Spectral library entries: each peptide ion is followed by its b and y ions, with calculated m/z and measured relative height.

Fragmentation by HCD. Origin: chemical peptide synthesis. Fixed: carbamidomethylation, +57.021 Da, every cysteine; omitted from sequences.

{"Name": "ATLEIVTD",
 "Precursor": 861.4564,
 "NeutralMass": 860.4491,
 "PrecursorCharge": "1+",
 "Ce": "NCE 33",
 "moz": [173.092, 235.092, 286.176, 334.161, 415.219, 447.245, 528.303, 627.371],
 "I": [60, 120, 130, 20, 1000, 10, 280, 50],
 "label": ["b2", "y2", "b3", "y3", "b4", "y4", "b5", "b6"]}

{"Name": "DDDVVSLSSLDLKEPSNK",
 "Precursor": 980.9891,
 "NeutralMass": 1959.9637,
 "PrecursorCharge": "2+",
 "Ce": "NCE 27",
 "moz": [147.113, 231.061, 261.156, 346.088, 445.157, 445.241, 544.225, 574.283, 631.257, 665.864, 702.378, 709.380, 744.341, 758.914, 808.449, 815.462, 831.373, 865.962, 923.476, 930.489, 1031.489, 1043.573, 1130.605, 1146.516, 1217.637, 1259.600, 1330.721, 1417.753, 1516.738],
 "I": [30, 40, 40, 570, 900, 1000, 380, 320, 210, 30, 250, 390, 110, 440, 210, 350, 160, 240, 170, 300, 30, 230, 400, 80, 940, 30, 200, 580, 430],
 "label": ["y1", "b2", "y2", "b3", "b4", "y4", "b5", "y5", "b6", "y12²⁺", "y6", "y13²⁺", "b7", "y14²⁺", "y15²⁺", "y7", "b8", "y16²⁺", "y17²⁺", "y8", "b10", "y9", "y10", "b11", "y11", "b12", "y12", "y13", "b14"]}

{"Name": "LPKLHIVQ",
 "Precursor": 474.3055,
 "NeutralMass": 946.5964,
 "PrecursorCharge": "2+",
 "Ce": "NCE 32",
 "moz": [147.076, 211.144, 246.145, 295.195, 339.239, 351.737, 417.763, 452.323, 496.288, 589.382, 609.372, 702.466, 737.467, 801.535, 834.520],
 "I": [1000, 90, 440, 220, 50, 140, 690, 60, 100, 450, 140, 280, 320, 190, 430],
 "label": ["y1", "b2", "y2", "b5²⁺", "b3", "b6²⁺", "y7²⁺", "b4", "y4", "b5", "y5", "b6", "y6", "b7", "y7"]}

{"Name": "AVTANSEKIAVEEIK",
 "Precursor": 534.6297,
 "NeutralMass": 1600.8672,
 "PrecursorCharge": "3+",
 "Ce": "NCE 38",
 "moz": [147.113, 171.113, 260.197, 272.160, 389.239, 465.287, 518.282, 529.808, 573.324, 617.350, 630.346, 665.864, 688.388, 716.388, 801.472, 914.494, 929.567, 1058.609, 1145.641, 1259.684],
 "I": [990, 940, 1000, 90, 210, 70, 470, 20, 150, 390, 250, 240, 930, 450, 650, 150, 340, 130, 190, 110],
 "label": ["y1", "b2", "y2", "b3", "y3", "y8²⁺", "y4", "y9²⁺", "y10²⁺", "y5", "y11²⁺", "y12²⁺", "y6", "y13²⁺", "y7", "b9", "y8", "y9", "y10", "y11"]}

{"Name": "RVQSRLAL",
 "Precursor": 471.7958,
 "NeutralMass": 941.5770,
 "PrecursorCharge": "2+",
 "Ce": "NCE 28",
 "moz": [132.102, 203.139, 256.177, 314.188, 370.730, 384.235, 406.248, 559.356, 687.415, 786.483],
 "I": [1000, 683, 159, 939, 305, 366, 708, 195, 695, 902],
 "label": ["y1", "y2", "b2", "b5²⁺", "b6²⁺", "b3", "b7²⁺", "y5", "y6", "y7"]}

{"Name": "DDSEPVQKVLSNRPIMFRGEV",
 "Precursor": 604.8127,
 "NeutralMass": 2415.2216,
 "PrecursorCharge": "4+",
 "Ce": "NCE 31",
 "moz": [231.061, 318.093, 368.871, 447.136, 450.209, 549.312, 552.803, 591.998, 609.824, 625.021, 653.340, 657.372, 700.386, 709.882, 729.397, 759.417, 767.739, 771.316, 823.464, 887.493, 899.411, 937.027, 985.554, 998.479],
 "I": [320, 110, 30, 40, 20, 50, 240, 50, 100, 50, 440, 1000, 50, 340, 340, 240, 30, 10, 150, 120, 20, 20, 30, 30],
 "label": ["b2", "b3", "y9³⁺", "b4", "b8²⁺", "y14³⁺", "y9²⁺", "y15³⁺", "y10²⁺", "y16³⁺", "y11²⁺", "y17³⁺", "y18³⁺", "y12²⁺", "y19³⁺", "y13²⁺", "y20³⁺", "b7", "y14²⁺", "y15²⁺", "b8", "y16²⁺", "y17²⁺", "b9"]}

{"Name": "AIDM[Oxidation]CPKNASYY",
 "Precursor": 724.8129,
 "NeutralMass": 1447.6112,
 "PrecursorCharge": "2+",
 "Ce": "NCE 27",
 "moz": [182.081, 185.128, 300.155, 345.145, 432.177, 447.191, 473.710, 503.214, 509.228, 552.744, 575.239, 607.221, 617.257, 632.752, 634.276, 704.274, 745.352, 832.369, 842.404, 946.412, 1002.435, 1017.449, 1104.481, 1149.470, 1264.497, 1267.545],
 "I": [840, 290, 290, 1000, 50, 180, 70, 30, 150, 160, 20, 250, 40, 20, 50, 30, 40, 50, 370, 70, 140, 180, 510, 60, 220, 130],
 "label": ["y1", "b2", "b3", "y2", "y3", "b4", "b8²⁺", "y4", "b9²⁺", "b10²⁺", "y9²⁺", "b5", "y5", "y10²⁺", "b11²⁺", "b6", "y6", "b7", "y7", "b8", "y8", "b9", "b10", "y9", "y10", "b11"]}

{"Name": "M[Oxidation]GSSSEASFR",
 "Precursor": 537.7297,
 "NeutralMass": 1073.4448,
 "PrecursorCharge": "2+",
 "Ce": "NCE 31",
 "moz": [175.119, 205.064, 292.096, 305.153, 322.187, 409.219, 480.257, 609.299, 696.331, 783.363, 870.395, 927.417],
 "I": [200, 840, 180, 40, 90, 330, 590, 450, 680, 1000, 540, 510],
 "label": ["y1", "b2", "b3", "y5²⁺", "y2", "y3", "y4", "y5", "y6", "y7", "y8", "y9"]}